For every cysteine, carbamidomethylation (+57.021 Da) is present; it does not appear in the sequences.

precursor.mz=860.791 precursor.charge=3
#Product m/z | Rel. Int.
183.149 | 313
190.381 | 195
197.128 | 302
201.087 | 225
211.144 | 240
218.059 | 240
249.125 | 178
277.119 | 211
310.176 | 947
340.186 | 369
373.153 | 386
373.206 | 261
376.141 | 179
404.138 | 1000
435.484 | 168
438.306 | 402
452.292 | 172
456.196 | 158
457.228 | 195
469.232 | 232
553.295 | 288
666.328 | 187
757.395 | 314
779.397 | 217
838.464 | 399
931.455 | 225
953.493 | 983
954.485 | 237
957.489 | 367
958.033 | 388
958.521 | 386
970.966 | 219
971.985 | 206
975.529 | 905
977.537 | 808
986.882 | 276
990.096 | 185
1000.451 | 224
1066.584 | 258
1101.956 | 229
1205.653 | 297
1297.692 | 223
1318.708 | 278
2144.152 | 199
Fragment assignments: 310.176: y2 +YK | 553.295: y4 +KD | 838.464: y7 +ATI | 953.493: y8 +D | 1066.584: y9 +I | 958.033: y17 2+ | 277.119: b2 +EF | 666.328: b5 +NFK | 975.529: b8 +PVI | 373.153: b3-H2O | 958.521: b8-NH3 | 1297.692: b11-NH3 | 249.125: a2 | 340.186: int. PLE | 438.306: int. KPVI | 469.232: int. PLEE
Best candidate: EFNFKPVIPLEEAIDATIKDYK [fairly high, 90%]
Modifications: none
Intensity explained: 46%
Bonds covered: 8 of 21
From protein: Sterol-4-alpha-carboxylate 3-dehydrogenase, decarboxylating (TRIADDRAFT_56172, B3RXD7)
Protein positions: 317-338
Observed mass: 2579.351 Da

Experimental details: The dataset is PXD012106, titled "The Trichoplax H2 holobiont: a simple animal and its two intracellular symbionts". Taxonomy: Trichoplax sp. H2. Conditions of this sample: material: whole animals. Cleaved with trypsin. Note that the data were acquired on Q Exactive with HCD fragmentation.